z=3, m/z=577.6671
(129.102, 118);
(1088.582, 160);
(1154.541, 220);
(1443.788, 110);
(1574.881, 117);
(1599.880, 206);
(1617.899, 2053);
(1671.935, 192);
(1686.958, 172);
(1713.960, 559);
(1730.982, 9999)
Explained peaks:
1574.881 y14
1443.788 b13
1599.880 b14
1730.982 precursor
Top candidate: RSTITSREIQTAVRL (0.60)
Observed mass: 1729.979 Da

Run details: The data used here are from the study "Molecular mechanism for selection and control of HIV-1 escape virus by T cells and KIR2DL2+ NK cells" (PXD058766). The study covers Homo sapiens and Human immunodeficiency virus 1. Take into account that no protease digestion was applied to these peptides. Spectra were acquired on Q Exactive HF.